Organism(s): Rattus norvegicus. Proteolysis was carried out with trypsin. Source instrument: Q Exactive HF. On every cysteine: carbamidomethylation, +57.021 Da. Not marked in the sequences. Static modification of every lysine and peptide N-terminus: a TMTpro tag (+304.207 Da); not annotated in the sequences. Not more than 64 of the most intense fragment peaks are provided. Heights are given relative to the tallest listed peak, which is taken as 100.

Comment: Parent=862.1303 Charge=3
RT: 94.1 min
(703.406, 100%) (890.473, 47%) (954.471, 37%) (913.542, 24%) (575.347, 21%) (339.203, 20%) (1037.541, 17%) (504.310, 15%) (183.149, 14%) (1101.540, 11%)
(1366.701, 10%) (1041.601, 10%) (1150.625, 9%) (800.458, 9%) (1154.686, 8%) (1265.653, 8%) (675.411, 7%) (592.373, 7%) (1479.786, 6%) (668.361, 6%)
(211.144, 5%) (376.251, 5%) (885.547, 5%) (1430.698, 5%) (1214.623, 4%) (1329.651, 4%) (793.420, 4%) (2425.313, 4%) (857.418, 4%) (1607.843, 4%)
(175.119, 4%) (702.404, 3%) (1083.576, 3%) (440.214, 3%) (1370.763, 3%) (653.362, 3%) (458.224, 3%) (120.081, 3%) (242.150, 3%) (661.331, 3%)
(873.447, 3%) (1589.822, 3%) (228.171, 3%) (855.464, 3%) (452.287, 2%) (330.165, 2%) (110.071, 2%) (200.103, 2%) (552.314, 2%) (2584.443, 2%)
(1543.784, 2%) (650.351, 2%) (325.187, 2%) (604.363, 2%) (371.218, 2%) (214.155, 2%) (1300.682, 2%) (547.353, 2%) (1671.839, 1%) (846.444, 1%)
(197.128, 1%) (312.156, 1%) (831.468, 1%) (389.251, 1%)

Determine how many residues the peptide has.
Peptide length = 20 residues.

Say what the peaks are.
y1 (175.119) | y3 (389.251) | y4 (552.314) | y5 (653.362) | y7 (857.418) | y8 (954.471) | y9 (1101.540) | y10 (1214.623) | y11 (1329.651) | y12 (1430.698) | y13 (1543.784) | y14 (1671.839) | b1 (376.251) | b2 (504.310) | b3 (575.347) | b4 (703.406) | b5 (800.458) | b6 (913.542) | b7 (1041.601) | b8 (1154.686) | b10 (1370.763) | y7-64 (793.420) | y8-64 (890.473) | y9-64 (1037.541) | y10-64 (1150.625) | y11-64 (1265.653) | y12-64 (1366.701) | y13-64 (1479.786) | y14-64 (1607.843) | a3 (547.353) | a4 (675.411) | a6 (885.547) | int PI-28 (183.149) | int QA (200.103) | int PI (211.144) | int IQ-28 (214.155) | int IQ (242.150) | int LTD-18 (312.156) | int LTD (330.165) | int QPI (339.203) | int PIQL (452.287) | int QLTD (458.224) | int PIQLTD (668.361) | Imm-F (120.081)

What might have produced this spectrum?
* AQAQPIQLTDLFPGM[Oxidation]TYTLR (0.99)